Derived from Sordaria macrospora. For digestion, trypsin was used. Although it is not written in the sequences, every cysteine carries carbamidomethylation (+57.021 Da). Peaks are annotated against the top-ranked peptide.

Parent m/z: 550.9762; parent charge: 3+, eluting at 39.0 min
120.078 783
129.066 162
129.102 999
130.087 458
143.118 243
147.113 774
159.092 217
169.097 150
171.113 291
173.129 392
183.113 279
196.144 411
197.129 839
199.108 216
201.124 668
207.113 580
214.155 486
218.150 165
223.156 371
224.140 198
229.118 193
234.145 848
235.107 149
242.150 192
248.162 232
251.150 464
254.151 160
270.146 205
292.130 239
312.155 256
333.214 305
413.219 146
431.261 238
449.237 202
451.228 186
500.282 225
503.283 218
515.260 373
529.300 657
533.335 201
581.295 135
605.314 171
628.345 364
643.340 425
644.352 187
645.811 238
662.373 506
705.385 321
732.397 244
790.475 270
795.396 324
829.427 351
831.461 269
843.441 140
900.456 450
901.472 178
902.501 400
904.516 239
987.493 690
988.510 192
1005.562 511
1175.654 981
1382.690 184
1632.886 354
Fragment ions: 147.113 (y1), 234.145 (y2), 333.214 (y3), 533.335 (y5), 662.373 (y6), 790.475 (y7), 904.516 (y8), 1005.562 (y9), 503.283 (y9++), 1175.654 (y11), 705.385 (y13++), 242.150 (b2), 129.102 (y1-H2O), 130.087 (y1-NH3), 224.140 (b2-H2O), 312.155 (b3-NH3), 515.260 (b5-H2O), 628.345 (b6-H2O), 843.441 (b8-H2O), 214.155 (a2), 292.130 (SFG internal), 120.078 (imm F)
Peptide: QLSFGITNKETVVSK
Certainty: 0.99
Competing matches: nothing close
Modified residues: none | Theoretical neutral mass: 1649.8988 Da | Precursor error: +4.8 ppm | Share of listed intensity explained: 43% | Protein: Alcohol dehydrogenase-like N-terminal domain-containing protein (SMACR_05859, A0A8S8ZFX1) | Measured neutral mass: 1649.907 Da | Order not shown by the fragments: Q1-L2, S3-F4, G5-I6, T11-V12